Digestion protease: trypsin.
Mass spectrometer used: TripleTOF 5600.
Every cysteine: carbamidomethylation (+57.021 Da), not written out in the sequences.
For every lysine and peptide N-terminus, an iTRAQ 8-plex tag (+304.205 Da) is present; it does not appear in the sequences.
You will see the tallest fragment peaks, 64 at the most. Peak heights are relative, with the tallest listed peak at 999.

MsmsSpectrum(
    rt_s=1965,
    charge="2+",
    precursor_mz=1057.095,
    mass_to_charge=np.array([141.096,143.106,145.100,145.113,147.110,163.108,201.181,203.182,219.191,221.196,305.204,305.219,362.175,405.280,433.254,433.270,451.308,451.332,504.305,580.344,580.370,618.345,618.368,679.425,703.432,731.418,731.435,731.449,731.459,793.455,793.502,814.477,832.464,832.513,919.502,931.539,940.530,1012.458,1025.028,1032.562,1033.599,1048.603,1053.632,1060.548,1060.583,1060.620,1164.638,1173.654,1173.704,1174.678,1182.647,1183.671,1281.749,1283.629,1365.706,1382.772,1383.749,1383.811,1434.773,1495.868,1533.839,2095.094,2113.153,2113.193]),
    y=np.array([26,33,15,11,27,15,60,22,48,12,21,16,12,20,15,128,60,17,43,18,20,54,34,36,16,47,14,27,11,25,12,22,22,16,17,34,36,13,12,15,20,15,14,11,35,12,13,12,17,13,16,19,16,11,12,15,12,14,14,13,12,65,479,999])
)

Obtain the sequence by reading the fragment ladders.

The 2+ precursor ion, m/z 1057.095, has neutral mass 2112.175 Da.

y ions read from the C-terminal end; the starting point is water plus a proton (19.018):
y1 451.308: +432.290 = K(+304.21)
y2 580.370: +129.062 = E
y3 679.425: +99.055 = V
y4 793.455: +114.030 = N
y5 940.530: +147.075 = F
y6 1053.632: +113.102 = L/I
y8 1281.749: +228.117 = maybe D + L/I, or E + V; order not shown
y10 1495.868: +214.119 = maybe L/I + T; order not shown
The gap from the last y ion to the whole peptide (MH+) is 617.31, which corresponds to a gap of unknown composition

b ions in order from the N-terminus, measured from a proton (1.007):
b1 433.270: +432.263 = Q with the terminal +304.21
b2 504.305: +71.035 = A
b3 618.345: +114.040 = N
b4 731.435: +113.090 = L/I
b6 931.539: +200.104 = maybe L/I + S, or T + V; order not shown
b7 1060.583: +129.044 = E
b8 1173.654: +113.071 = L/I
b10 1434.773: +261.119 = maybe F + N; order not shown
b11 1533.839: +99.066 = V
Difference between MH+ less water and the last b ion: 561.33 = maybe E + K(+304.21); order not shown

Given the precursor mass, the b ion at 731.435 and the y ion at 1281.749 break bonds that are 101.01 apart: T
Given the precursor mass, the b ion at 931.539 and the y ion at 1281.749 break bonds that are 99.10 apart: V

The match is the peptide QANITVELFNVEK. Its calculated mass is 2112.204 Da. These steps cannot tell L from I.

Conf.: confident, 99%
Fragment ions: 405.280: a1+; 433.270: b1+; 451.308: y1+; 504.305: b2+; 580.370: y2+; 618.345: b3+; 679.425: y3+; 703.432: a4+; 731.435: b4+; 793.455: y4+; 814.477: b5-H2O+; 832.464: y12-NH3++; 931.539: b6+; 940.530: y5+; 1048.603: parent-NH3++; 1053.632: y6+; 1060.583: b7+; 1164.638: y7-H2O+; 1173.654: b8+; 1182.647: y7+; 1281.749: y8+; 1382.772: y9+; 1434.773: b10+; 1495.868: y10+; 1533.839: b11+; 2113.193: parent+